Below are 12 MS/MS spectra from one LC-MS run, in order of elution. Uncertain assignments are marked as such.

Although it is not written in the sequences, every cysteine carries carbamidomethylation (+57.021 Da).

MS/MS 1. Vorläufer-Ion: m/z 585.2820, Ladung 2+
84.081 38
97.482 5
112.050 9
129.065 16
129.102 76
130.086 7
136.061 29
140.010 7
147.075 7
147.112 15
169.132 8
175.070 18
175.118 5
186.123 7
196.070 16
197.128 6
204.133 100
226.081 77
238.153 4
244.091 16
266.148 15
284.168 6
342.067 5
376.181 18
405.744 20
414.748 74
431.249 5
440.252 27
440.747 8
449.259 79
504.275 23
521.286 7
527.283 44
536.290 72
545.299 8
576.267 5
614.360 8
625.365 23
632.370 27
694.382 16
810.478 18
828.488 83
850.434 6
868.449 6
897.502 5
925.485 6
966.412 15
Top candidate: SSS(+79.97)PVKKGDGK, probability 99%
Peak annotations:
84.081 38 (immonium K-NH3)
97.482 5 (?)
112.050 9 (?)
129.065 16 (?)
129.102 76 (y1-H2O)
130.086 7 (y1-NH3)
136.061 29 (?)
140.010 7 (?)
147.075 7 (a2)
147.112 15 (y1)
169.132 8 (internal PV-CO)
175.070 18 (b2)
175.118 5 (?)
186.123 7 (y2-H2O)
196.070 16 (?)
197.128 6 (internal PV)
204.133 100 (y2)
226.081 77 (?)
238.153 4 (?)
244.091 16 (b3-H3PO4)
266.148 15 (?)
284.168 6 (?)
342.067 5 (b3)
376.181 18 (y4)
405.744 20 (y8-H2O++)
414.748 74 (y8++)
431.249 5 (?)
440.252 27 (?)
440.747 8 (?)
449.259 79 (y9-H3PO4++)
504.275 23 (y5)
521.286 7 (?)
527.283 44 (?)
536.290 72 (prec-H3PO4++)
545.299 8 (?)
576.267 5 (prec-H2O++)
614.360 8 (y6-H2O)
625.365 23 (internal PVKKGD)
632.370 27 (y6)
694.382 16 (?)
810.478 18 (y8-H2O)
828.488 83 (y8)
850.434 6 (?)
868.449 6 (b9-H3PO4)
897.502 5 (y9-H3PO4)
925.485 6 (?)
966.412 15 (?)

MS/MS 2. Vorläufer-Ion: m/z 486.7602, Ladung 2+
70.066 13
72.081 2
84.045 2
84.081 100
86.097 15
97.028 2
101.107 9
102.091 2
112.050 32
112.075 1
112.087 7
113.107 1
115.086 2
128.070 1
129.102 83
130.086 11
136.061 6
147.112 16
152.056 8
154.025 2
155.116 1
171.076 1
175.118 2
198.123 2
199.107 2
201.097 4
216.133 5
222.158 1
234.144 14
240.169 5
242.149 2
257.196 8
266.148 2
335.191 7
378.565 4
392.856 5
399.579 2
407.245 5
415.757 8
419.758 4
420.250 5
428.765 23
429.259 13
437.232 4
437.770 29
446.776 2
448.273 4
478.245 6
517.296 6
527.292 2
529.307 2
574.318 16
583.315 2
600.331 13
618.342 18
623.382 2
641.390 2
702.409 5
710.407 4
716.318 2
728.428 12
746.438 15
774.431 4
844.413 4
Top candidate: KKTS(+79.97)LTSK, probability 95%; else KKT(+79.97)SLTSK, probability 5%
These differ only in where the modification sits.
Peak annotations (first sequence):
70.066 13 (?)
72.081 2 (?)
84.045 2 (?)
84.081 100 (immonium K-NH3)
86.097 15 (immonium L/I)
97.028 2 (?)
101.107 9 (a1)
102.091 2 (?)
112.050 32 (?)
112.075 1 (?)
112.087 7 (?)
113.107 1 (?)
115.086 2 (?)
128.070 1 (?)
129.102 83 (y1-H2O)
130.086 11 (y1-NH3)
136.061 6 (?)
147.112 16 (y1)
152.056 8 (?)
154.025 2 (?)
155.116 1 (?)
171.076 1 (?)
175.118 2 (?)
198.123 2 (?)
199.107 2 (?)
201.097 4 (?)
216.133 5 (y2-H2O)
222.158 1 (?)
234.144 14 (y2)
240.169 5 (b2-NH3)
242.149 2 (?)
257.196 8 (b2)
266.148 2 (?)
335.191 7 (y3)
378.565 4 (?)
392.856 5 (?)
399.579 2 (?)
407.245 5 (?)
415.757 8 (?)
419.758 4 (?)
420.250 5 (?)
428.765 23 (?)
429.259 13 (?)
437.232 4 (?)
437.770 29 (prec-H3PO4++)
446.776 2 (?)
448.273 4 (y4)
478.245 6 (prec-NH3++)
517.296 6 (y5-H3PO4)
527.292 2 (?)
529.307 2 (?)
574.318 16 (?)
583.315 2 (?)
600.331 13 (?)
618.342 18 (y6-H3PO4)
623.382 2 (?)
641.390 2 (b6-H3PO4)
702.409 5 (?)
710.407 4 (?)
716.318 2 (y6)
728.428 12 (b7-H3PO4)
746.438 15 (y7-H3PO4)
774.431 4 (?)
844.413 4 (y7)

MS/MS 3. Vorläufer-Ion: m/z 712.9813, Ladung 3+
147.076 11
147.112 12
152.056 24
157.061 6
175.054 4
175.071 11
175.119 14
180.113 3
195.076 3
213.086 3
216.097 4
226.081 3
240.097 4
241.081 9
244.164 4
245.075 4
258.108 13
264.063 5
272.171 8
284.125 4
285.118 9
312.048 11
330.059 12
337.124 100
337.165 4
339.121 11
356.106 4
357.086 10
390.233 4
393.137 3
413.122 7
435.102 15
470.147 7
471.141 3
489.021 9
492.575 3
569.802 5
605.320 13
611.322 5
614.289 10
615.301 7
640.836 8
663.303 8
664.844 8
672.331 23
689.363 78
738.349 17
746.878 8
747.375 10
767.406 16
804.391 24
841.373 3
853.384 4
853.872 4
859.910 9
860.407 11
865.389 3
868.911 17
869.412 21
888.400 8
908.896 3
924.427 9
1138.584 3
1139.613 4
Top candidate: SSQEDDPAASQRPPS(+79.97)NSGVK, probability 85%; else SSQEDDPAASQRPPSNS(+79.97)GVK, probability 5%
These differ only in where the modification sits.
Peak annotations (first sequence):
147.076 11 (a2)
147.112 12 (y1)
152.056 24 (?)
157.061 6 (b2-H2O)
175.054 4 (?)
175.071 11 (b2)
175.119 14 (?)
180.113 3 (?)
195.076 3 (?)
213.086 3 (?)
216.097 4 (?)
226.081 3 (?)
240.097 4 (?)
241.081 9 (?)
244.164 4 (?)
245.075 4 (?)
258.108 13 (?)
264.063 5 (?)
272.171 8 (?)
284.125 4 (internal DPA)
285.118 9 (b3-H2O)
312.048 11 (?)
330.059 12 (?)
337.124 100 (?)
337.165 4 (?)
339.121 11 (?)
356.106 4 (?)
357.086 10 (?)
390.233 4 (y4)
393.137 3 (?)
413.122 7 (?)
435.102 15 (?)
470.147 7 (?)
471.141 3 (?)
489.021 9 (?)
492.575 3 (?)
569.802 5 (y11-H3PO4++)
605.320 13 (y12-H3PO4++)
611.322 5 (internal PAASQR)
614.289 10 (?)
615.301 7 (?)
640.836 8 (y13-H3PO4++)
663.303 8 (?)
664.844 8 (?)
672.331 23 (?)
689.363 78 (y14-H3PO4++)
738.349 17 (y14++)
746.878 8 (y15-H3PO4++)
747.375 10 (y15-H3PO4++ iso1)
767.406 16 (y8-H3PO4)
804.391 24 (y16-H3PO4++)
841.373 3 (?)
853.384 4 (y16++)
853.872 4 (?)
859.910 9 (?)
860.407 11 (?)
865.389 3 (y8)
868.911 17 (y17-H3PO4++)
869.412 21 (y17-H3PO4++ iso1)
888.400 8 (?)
908.896 3 (y17-H2O++)
924.427 9 (?)
1138.584 3 (y11-H3PO4)
1139.613 4 (?)

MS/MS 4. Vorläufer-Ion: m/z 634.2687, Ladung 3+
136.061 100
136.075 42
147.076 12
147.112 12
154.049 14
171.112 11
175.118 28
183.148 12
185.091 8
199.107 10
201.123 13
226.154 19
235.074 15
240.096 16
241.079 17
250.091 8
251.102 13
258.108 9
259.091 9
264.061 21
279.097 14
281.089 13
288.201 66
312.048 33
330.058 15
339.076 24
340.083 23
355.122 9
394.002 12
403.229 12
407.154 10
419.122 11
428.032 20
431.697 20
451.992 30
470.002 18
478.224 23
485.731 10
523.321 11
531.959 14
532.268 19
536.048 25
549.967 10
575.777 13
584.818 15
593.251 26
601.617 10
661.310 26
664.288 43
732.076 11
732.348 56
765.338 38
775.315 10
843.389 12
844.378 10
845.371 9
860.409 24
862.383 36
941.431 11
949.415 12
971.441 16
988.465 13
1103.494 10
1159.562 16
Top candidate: SM(+15.99)S(+79.97)DPKPLSPTADESSR, probability 90%; else S(+79.97)M(+15.99)SDPKPLSPTADESSR, probability 5%
These differ only in where the modification sits.
Peak annotations (first sequence):
136.061 100 (?)
136.075 42 (?)
147.076 12 (?)
147.112 12 (?)
154.049 14 (?)
171.112 11 (?)
175.118 28 (y1)
183.148 12 (?)
185.091 8 (?)
199.107 10 (?)
201.123 13 (?)
226.154 19 (?)
235.074 15 (b2)
240.096 16 (?)
241.079 17 (?)
250.091 8 (?)
251.102 13 (?)
258.108 9 (?)
259.091 9 (?)
264.061 21 (?)
279.097 14 (?)
281.089 13 (?)
288.201 66 (?)
312.048 33 (?)
330.058 15 (?)
339.076 24 (?)
340.083 23 (?)
355.122 9 (?)
394.002 12 (?)
403.229 12 (?)
407.154 10 (?)
419.122 11 (b4-H3PO4)
428.032 20 (?)
431.697 20 (y8++)
451.992 30 (?)
470.002 18 (?)
478.224 23 (y4)
485.731 10 (?)
523.321 11 (internal PKPLS)
531.959 14 (?)
532.268 19 (?)
536.048 25 (?)
549.967 10 (?)
575.777 13 (?)
584.818 15 (?)
593.251 26 (y5)
601.617 10 (?)
661.310 26 (?)
664.288 43 (y6)
732.076 11 (?)
732.348 56 (?)
765.338 38 (y7)
775.315 10 (?)
843.389 12 (?)
844.378 10 (y8-H2O)
845.371 9 (?)
860.409 24 (?)
862.383 36 (y8)
941.431 11 (b9-H3PO4)
949.415 12 (y9)
971.441 16 (?)
988.465 13 (?)
1103.494 10 (?)
1159.562 16 (y11)
Likely interfering peptide: YDQQAEEDLR (2+), giving 279.097: b2, 288.201: y2, 403.229: y3, 407.154: b3, 532.268: y4, 661.310: y5, 732.348: y6, 860.409: y7, 988.465: y8, 1103.494: y9

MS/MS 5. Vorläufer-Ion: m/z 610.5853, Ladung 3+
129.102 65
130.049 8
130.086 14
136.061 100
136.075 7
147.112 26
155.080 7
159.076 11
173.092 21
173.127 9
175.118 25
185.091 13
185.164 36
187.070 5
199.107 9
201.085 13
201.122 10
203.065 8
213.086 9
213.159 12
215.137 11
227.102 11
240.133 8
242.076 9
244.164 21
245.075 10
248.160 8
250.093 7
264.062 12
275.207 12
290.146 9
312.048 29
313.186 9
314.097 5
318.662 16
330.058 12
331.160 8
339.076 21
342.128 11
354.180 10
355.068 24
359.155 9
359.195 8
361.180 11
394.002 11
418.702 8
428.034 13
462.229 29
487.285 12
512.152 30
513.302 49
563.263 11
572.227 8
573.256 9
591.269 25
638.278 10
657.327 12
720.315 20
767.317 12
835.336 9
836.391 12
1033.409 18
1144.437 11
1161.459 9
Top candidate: IVDSGVQT(+79.97)DDEETADR, probability 90%; else IVDS(+79.97)GVQTDDEETADR, probability 10%
These differ only in where the modification sits.
Peak annotations (first sequence):
129.102 65 (?)
130.049 8 (?)
130.086 14 (?)
136.061 100 (?)
136.075 7 (?)
147.112 26 (?)
155.080 7 (?)
159.076 11 (?)
173.092 21 (?)
173.127 9 (?)
175.118 25 (y1)
185.091 13 (?)
185.164 36 (a2)
187.070 5 (?)
199.107 9 (?)
201.085 13 (?)
201.122 10 (?)
203.065 8 (?)
213.086 9 (?)
213.159 12 (b2)
215.137 11 (?)
227.102 11 (?)
240.133 8 (?)
242.076 9 (?)
244.164 21 (?)
245.075 10 (?)
248.160 8 (?)
250.093 7 (?)
264.062 12 (?)
275.207 12 (?)
290.146 9 (y2)
312.048 29 (?)
313.186 9 (?)
314.097 5 (?)
318.662 16 (?)
330.058 12 (?)
331.160 8 (?)
339.076 21 (?)
342.128 11 (?)
354.180 10 (?)
355.068 24 (?)
359.155 9 (internal VDSG)
359.195 8 (?)
361.180 11 (y3)
394.002 11 (?)
418.702 8 (?)
428.034 13 (?)
462.229 29 (y4)
487.285 12 (?)
512.152 30 (?)
513.302 49 (?)
563.263 11 (?)
572.227 8 (?)
573.256 9 (y5-H2O)
591.269 25 (y5)
638.278 10 (?)
657.327 12 (?)
720.315 20 (y6)
767.317 12 (?)
835.336 9 (y7)
836.391 12 (?)
1033.409 18 (y9-H3PO4)
1144.437 11 (?)
1161.459 9 (y10-H3PO4)

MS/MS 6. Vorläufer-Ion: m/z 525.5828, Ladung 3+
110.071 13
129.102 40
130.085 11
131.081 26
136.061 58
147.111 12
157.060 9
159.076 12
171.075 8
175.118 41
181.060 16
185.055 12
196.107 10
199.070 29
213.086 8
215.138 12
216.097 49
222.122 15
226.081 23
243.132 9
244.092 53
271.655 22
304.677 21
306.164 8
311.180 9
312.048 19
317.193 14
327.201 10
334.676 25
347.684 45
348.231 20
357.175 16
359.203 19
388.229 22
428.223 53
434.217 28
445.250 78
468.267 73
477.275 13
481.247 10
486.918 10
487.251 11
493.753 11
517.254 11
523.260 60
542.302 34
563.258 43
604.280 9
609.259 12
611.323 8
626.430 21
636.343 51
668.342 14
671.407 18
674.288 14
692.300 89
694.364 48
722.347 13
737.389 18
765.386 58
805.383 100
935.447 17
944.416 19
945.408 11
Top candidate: GPRPDLETS(+79.97)PGAAAR, probability 95%; else GPRPDLET(+79.97)SPGAAAR, probability 5%
These differ only in where the modification sits.
Peak annotations (first sequence):
110.071 13 (?)
129.102 40 (?)
130.085 11 (?)
131.081 26 (?)
136.061 58 (?)
147.111 12 (?)
157.060 9 (?)
159.076 12 (?)
171.075 8 (?)
175.118 41 (y1)
181.060 16 (?)
185.055 12 (?)
196.107 10 (b4-NH3++)
199.070 29 (?)
213.086 8 (?)
215.138 12 (?)
216.097 49 (?)
222.122 15 (?)
226.081 23 (?)
243.132 9 (?)
244.092 53 (?)
271.655 22 (y6++)
304.677 21 (?)
306.164 8 (y7-H3PO4++)
311.180 9 (b3)
312.048 19 (?)
317.193 14 (y3)
327.201 10 (?)
334.676 25 (?)
347.684 45 (?)
348.231 20 (?)
357.175 16 (?)
359.203 19 (?)
388.229 22 (y4)
428.223 53 (y5-NH3)
434.217 28 (?)
445.250 78 (y5)
468.267 73 (?)
477.275 13 (?)
481.247 10 (?)
486.918 10 (?)
487.251 11 (?)
493.753 11 (?)
517.254 11 (?)
523.260 60 (b5)
542.302 34 (y6)
563.258 43 (?)
604.280 9 (?)
609.259 12 (?)
611.323 8 (y7-H3PO4)
626.430 21 (?)
636.343 51 (b6)
668.342 14 (?)
671.407 18 (?)
674.288 14 (?)
692.300 89 (b14-NH3++)
694.364 48 (?)
722.347 13 (?)
737.389 18 (a7)
765.386 58 (b7)
805.383 100 (?)
935.447 17 (b9-H3PO4)
944.416 19 (?)
945.408 11 (?)
Likely interfering peptide: NELEEMQR (2+), giving 244.092: b2, 357.175: b3, 434.217: y3, 563.258: y4, 805.383: y6

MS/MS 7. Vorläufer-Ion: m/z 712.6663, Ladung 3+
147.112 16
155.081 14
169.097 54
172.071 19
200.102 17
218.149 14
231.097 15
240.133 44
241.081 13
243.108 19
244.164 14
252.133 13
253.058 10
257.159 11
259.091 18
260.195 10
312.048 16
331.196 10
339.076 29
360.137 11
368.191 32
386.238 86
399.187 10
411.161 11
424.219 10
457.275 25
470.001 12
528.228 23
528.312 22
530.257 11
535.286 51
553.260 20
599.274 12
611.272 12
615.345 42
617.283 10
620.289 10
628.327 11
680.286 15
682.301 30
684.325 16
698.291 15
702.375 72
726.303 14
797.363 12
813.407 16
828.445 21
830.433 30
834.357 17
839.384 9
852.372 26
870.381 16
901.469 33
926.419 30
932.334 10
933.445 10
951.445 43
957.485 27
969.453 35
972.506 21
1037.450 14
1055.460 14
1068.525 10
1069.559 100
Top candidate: AT(+79.97)PATEESTVPAAQSSAAPAAK, probability 90%
Peak annotations:
147.112 16 (y1)
155.081 14 (b2-H3PO4)
169.097 54 (internal PA)
172.071 19 (?)
200.102 17 (internal AQ)
218.149 14 (y2)
231.097 15 (internal TE)
240.133 44 (internal PAA)
241.081 13 (internal EE-H2O)
243.108 19 (?)
244.164 14 (?)
252.133 13 (b3-H3PO4)
253.058 10 (b2)
257.159 11 (?)
259.091 18 (internal EE)
260.195 10 (?)
312.048 16 (?)
331.196 10 (?)
339.076 29 (?)
360.137 11 (internal TEE)
368.191 32 (internal PAAQ)
386.238 86 (y4)
399.187 10 (internal PATE)
411.161 11 (?)
424.219 10 (b5-H3PO4)
457.275 25 (y5)
470.001 12 (?)
528.228 23 (internal PATEE)
528.312 22 (y6)
530.257 11 (?)
535.286 51 (y12++)
553.260 20 (b6-H3PO4)
599.274 12 (?)
611.272 12 (?)
615.345 42 (y7)
617.283 10 (?)
620.289 10 (?)
628.327 11 (?)
680.286 15 (?)
682.301 30 (b7-H3PO4)
684.325 16 (?)
698.291 15 (?)
702.375 72 (y8)
726.303 14 (?)
797.363 12 (?)
813.407 16 (y9-NH3)
828.445 21 (?)
830.433 30 (y9)
834.357 17 (?)
839.384 9 (?)
852.372 26 (?)
870.381 16 (b9-H3PO4)
901.469 33 (y10)
926.419 30 (?)
932.334 10 (?)
933.445 10 (?)
951.445 43 (?)
957.485 27 (?)
969.453 35 (b10-H3PO4)
972.506 21 (y11)
1037.450 14 (?)
1055.460 14 (?)
1068.525 10 (?)
1069.559 100 (y12)

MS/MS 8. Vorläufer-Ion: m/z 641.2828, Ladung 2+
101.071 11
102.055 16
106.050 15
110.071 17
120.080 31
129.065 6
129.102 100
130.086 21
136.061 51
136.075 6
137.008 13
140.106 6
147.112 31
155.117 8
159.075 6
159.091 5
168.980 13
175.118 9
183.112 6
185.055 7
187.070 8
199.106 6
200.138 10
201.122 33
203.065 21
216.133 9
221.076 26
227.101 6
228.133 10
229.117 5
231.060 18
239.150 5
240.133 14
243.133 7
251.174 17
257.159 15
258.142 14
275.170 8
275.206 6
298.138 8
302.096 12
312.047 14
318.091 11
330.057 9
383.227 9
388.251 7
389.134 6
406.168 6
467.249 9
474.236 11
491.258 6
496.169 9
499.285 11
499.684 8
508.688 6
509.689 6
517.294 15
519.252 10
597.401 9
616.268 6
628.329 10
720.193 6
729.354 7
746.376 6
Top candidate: FGSNINLEADDS, probability 90%
Peak annotations:
101.071 11 (?)
102.055 16 (immonium E)
106.050 15 (y1)
110.071 17 (?)
120.080 31 (immonium F)
129.065 6 (?)
129.102 100 (?)
130.086 21 (?)
136.061 51 (?)
136.075 6 (?)
137.008 13 (?)
140.106 6 (?)
147.112 31 (?)
155.117 8 (?)
159.075 6 (?)
159.091 5 (?)
168.980 13 (?)
175.118 9 (?)
183.112 6 (?)
185.055 7 (?)
187.070 8 (?)
199.106 6 (?)
200.138 10 (?)
201.122 33 (?)
203.065 21 (y2-H2O)
216.133 9 (?)
221.076 26 (y2)
227.101 6 (?)
228.133 10 (?)
229.117 5 (?)
231.060 18 (?)
239.150 5 (?)
240.133 14 (?)
243.133 7 (?)
251.174 17 (?)
257.159 15 (?)
258.142 14 (?)
275.170 8 (?)
275.206 6 (?)
298.138 8 (?)
302.096 12 (?)
312.047 14 (?)
318.091 11 (y3-H2O)
330.057 9 (?)
383.227 9 (?)
388.251 7 (?)
389.134 6 (y4-H2O)
406.168 6 (b4)
467.249 9 (?)
474.236 11 (?)
491.258 6 (a5)
496.169 9 (?)
499.285 11 (?)
499.684 8 (?)
508.688 6 (?)
509.689 6 (?)
517.294 15 (?)
519.252 10 (b5)
597.401 9 (?)
616.268 6 (b6-NH3)
628.329 10 (?)
720.193 6 (?)
729.354 7 (b7-NH3)
746.376 6 (b7)

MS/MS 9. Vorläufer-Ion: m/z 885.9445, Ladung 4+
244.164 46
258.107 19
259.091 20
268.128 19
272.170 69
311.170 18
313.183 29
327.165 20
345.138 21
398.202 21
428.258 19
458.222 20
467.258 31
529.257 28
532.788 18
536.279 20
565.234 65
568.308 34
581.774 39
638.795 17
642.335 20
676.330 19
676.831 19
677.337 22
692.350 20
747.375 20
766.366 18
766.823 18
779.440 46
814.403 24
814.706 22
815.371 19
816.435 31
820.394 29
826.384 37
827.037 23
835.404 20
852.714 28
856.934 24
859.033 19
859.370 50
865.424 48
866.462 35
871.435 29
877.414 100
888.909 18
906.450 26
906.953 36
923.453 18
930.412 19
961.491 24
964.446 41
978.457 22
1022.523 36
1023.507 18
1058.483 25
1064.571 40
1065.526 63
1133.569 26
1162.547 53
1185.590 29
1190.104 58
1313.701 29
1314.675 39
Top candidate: LSQEALQTGHPSSPIGHAPGLSVNPTSPSKPGS(+79.97)PK, probability 90%
Peak annotations:
244.164 46 (y2)
258.107 19 (internal QE)
259.091 20 (?)
268.128 19 (?)
272.170 69 (?)
311.170 18 (b3-H2O)
313.183 29 (y3-H3PO4)
327.165 20 (?)
345.138 21 (internal SQE)
398.202 21 (internal SVNP)
428.258 19 (?)
458.222 20 (b4)
467.258 31 (y5-H3PO4)
529.257 28 (b5)
532.788 18 (y11-H3PO4++)
536.279 20 (?)
565.234 65 (y5)
568.308 34 (internal PGLSVN)
581.774 39 (y11++)
638.795 17 (y12++)
642.335 20 (b6)
676.330 19 (?)
676.831 19 (?)
677.337 22 (?)
692.350 20 (?)
747.375 20 (?)
766.366 18 (?)
766.823 18 (?)
779.440 46 (y8-H3PO4)
814.403 24 (?)
814.706 22 (?)
815.371 19 (?)
816.435 31 (y17-H3PO4++)
820.394 29 (?)
826.384 37 (?)
827.037 23 (?)
835.404 20 (?)
852.714 28 (?)
856.934 24 (?)
859.033 19 (?)
859.370 50 (?)
865.424 48 (y17++)
866.462 35 (y9-H3PO4)
871.435 29 (?)
877.414 100 (y8)
888.909 18 (?)
906.450 26 (b18++)
906.953 36 (b18++ iso1)
923.453 18 (?)
930.412 19 (?)
961.491 24 (?)
964.446 41 (y9)
978.457 22 (?)
1022.523 36 (?)
1023.507 18 (?)
1058.483 25 (?)
1064.571 40 (y11-H3PO4)
1065.526 63 (b10)
1133.569 26 (?)
1162.547 53 (y11)
1185.590 29 (?)
1190.104 58 (b24++)
1313.701 29 (?)
1314.675 39 (?)

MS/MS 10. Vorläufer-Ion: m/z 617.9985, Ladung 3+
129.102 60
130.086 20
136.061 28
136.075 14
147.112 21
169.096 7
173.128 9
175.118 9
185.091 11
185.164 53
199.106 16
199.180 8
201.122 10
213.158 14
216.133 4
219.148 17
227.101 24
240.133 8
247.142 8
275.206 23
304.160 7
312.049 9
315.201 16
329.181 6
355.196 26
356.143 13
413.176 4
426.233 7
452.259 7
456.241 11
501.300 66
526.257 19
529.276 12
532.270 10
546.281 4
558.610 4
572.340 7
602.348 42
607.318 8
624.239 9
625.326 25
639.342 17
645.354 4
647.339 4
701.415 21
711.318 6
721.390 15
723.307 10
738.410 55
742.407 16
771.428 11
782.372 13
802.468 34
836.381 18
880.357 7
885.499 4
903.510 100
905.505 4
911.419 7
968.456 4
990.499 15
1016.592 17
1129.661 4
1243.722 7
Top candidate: VIS(+79.97)QTNLITTVTPEKK, probability 80%; else VISQT(+79.97)NLITTVTPEKK, probability 15%
These differ only in where the modification sits.
Peak annotations (first sequence):
129.102 60 (y1-H2O)
130.086 20 (y1-NH3)
136.061 28 (?)
136.075 14 (?)
147.112 21 (y1)
169.096 7 (?)
173.128 9 (internal TV-CO)
175.118 9 (?)
185.091 11 (?)
185.164 53 (a2)
199.106 16 (internal TP)
199.180 8 (?)
201.122 10 (internal TV)
213.158 14 (b2)
216.133 4 (?)
219.148 17 (?)
227.101 24 (internal PE)
240.133 8 (?)
247.142 8 (?)
275.206 23 (y2)
304.160 7 (?)
312.049 9 (?)
315.201 16 (?)
329.181 6 (internal TNL)
355.196 26 (internal PEK)
356.143 13 (?)
413.176 4 (?)
426.233 7 (?)
452.259 7 (y8++)
456.241 11 (internal TPEK)
501.300 66 (y4)
526.257 19 (?)
529.276 12 (?)
532.270 10 (?)
546.281 4 (?)
558.610 4 (?)
572.340 7 (?)
602.348 42 (y5)
607.318 8 (?)
624.239 9 (?)
625.326 25 (b6-H3PO4)
639.342 17 (?)
645.354 4 (?)
647.339 4 (?)
701.415 21 (y6)
711.318 6 (?)
721.390 15 (?)
723.307 10 (b6)
738.410 55 (b7-H3PO4)
742.407 16 (?)
771.428 11 (y14-H3PO4++)
782.372 13 (?)
802.468 34 (y7)
836.381 18 (b7)
880.357 7 (?)
885.499 4 (y8-H2O)
903.510 100 (y8)
905.505 4 (?)
911.419 7 (?)
968.456 4 (?)
990.499 15 (?)
1016.592 17 (y9)
1129.661 4 (?)
1243.722 7 (y11)

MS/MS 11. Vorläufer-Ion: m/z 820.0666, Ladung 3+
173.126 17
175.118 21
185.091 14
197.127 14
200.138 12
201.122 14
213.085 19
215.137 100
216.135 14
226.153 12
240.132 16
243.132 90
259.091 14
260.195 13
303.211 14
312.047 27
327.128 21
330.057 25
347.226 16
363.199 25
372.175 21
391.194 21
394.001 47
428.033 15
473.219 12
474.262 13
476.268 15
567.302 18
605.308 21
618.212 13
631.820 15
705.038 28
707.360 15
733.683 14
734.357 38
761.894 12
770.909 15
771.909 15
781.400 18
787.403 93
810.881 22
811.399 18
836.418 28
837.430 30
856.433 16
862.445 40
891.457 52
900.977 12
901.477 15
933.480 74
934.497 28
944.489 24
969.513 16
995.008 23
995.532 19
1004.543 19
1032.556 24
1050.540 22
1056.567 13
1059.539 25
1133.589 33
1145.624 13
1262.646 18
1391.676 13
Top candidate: LEETSKVS(+79.97)IEETVAKEEESLK, probability 90%; else LEETS(+79.97)KVSIEETVAKEEESLK, probability 5%
These differ only in where the modification sits.
Peak annotations (first sequence):
173.126 17 (internal TV-CO)
175.118 21 (?)
185.091 14 (?)
197.127 14 (?)
200.138 12 (internal AK)
201.122 14 (internal TV)
213.085 19 (?)
215.137 100 (a2)
216.135 14 (?)
226.153 12 (?)
240.132 16 (?)
243.132 90 (b2)
259.091 14 (internal EE)
260.195 13 (y2)
303.211 14 (?)
312.047 27 (?)
327.128 21 (?)
330.057 25 (?)
347.226 16 (y3)
363.199 25 (?)
372.175 21 (b3)
391.194 21 (?)
394.001 47 (?)
428.033 15 (?)
473.219 12 (b4)
474.262 13 (?)
476.268 15 (y4)
567.302 18 (y10++)
605.308 21 (y5)
618.212 13 (?)
631.820 15 (y11++)
705.038 28 (?)
707.360 15 (?)
733.683 14 (?)
734.357 38 (y6)
761.894 12 (?)
770.909 15 (?)
771.909 15 (?)
781.400 18 (?)
787.403 93 (prec-H3PO4+++)
810.881 22 (?)
811.399 18 (?)
836.418 28 (?)
837.430 30 (?)
856.433 16 (b8-H3PO4)
862.445 40 (y7)
891.457 52 (?)
900.977 12 (y16-H3PO4++)
901.477 15 (y16-H3PO4++ iso1)
933.480 74 (y8)
934.497 28 (?)
944.489 24 (y17-H3PO4++)
969.513 16 (b9-H3PO4)
995.008 23 (y18-H3PO4++)
995.532 19 (?)
1004.543 19 (?)
1032.556 24 (y9)
1050.540 22 (?)
1056.567 13 (?)
1059.539 25 (y19-H3PO4++)
1133.589 33 (y10)
1145.624 13 (?)
1262.646 18 (y11)
1391.676 13 (y12)

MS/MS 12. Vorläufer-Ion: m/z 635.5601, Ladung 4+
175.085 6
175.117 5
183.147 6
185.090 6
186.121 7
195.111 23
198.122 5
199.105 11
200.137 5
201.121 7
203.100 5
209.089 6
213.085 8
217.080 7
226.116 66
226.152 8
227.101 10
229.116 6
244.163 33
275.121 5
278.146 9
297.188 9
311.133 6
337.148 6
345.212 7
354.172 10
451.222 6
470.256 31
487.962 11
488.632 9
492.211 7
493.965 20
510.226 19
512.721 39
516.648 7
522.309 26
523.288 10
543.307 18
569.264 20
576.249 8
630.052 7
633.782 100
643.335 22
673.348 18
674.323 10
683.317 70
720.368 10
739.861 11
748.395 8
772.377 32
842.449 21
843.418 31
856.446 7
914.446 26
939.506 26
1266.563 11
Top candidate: RPYPHDEELEVLM(+15.99)AAEAQAEPK, probability 90%
Peak annotations:
175.085 6 (?)
175.117 5 (?)
183.147 6 (?)
185.090 6 (?)
186.121 7 (?)
195.111 23 (?)
198.122 5 (?)
199.105 11 (internal EP-CO)
200.137 5 (?)
201.121 7 (internal EV-CO)
203.100 5 (?)
209.089 6 (internal EP-H2O)
213.085 8 (?)
217.080 7 (?)
226.116 66 (?)
226.152 8 (y2-H2O)
227.101 10 (internal EP)
229.116 6 (internal EV)
244.163 33 (y2)
275.121 5 (?)
278.146 9 (?)
297.188 9 (?)
311.133 6 (?)
337.148 6 (?)
345.212 7 (?)
354.172 10 (?)
451.222 6 (?)
470.256 31 (?)
487.962 11 (?)
488.632 9 (?)
492.211 7 (?)
493.965 20 (?)
510.226 19 (?)
512.721 39 (b8++)
516.648 7 (?)
522.309 26 (?)
523.288 10 (?)
543.307 18 (?)
569.264 20 (b9++)
576.249 8 (?)
630.052 7 (?)
633.782 100 (b10++)
643.335 22 (y6)
673.348 18 (?)
674.323 10 (?)
683.317 70 (b11++)
720.368 10 (?)
739.861 11 (b12++)
748.395 8 (?)
772.377 32 (y7)
842.449 21 (?)
843.418 31 (y8)
856.446 7 (?)
914.446 26 (y9)
939.506 26 (?)
1266.563 11 (b10)

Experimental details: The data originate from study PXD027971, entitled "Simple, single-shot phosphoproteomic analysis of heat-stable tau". Species in the dataset: Macaca mulatta and Rattus norvegicus. Digestion was done with trypsin. Mass spectrometer: Q Exactive.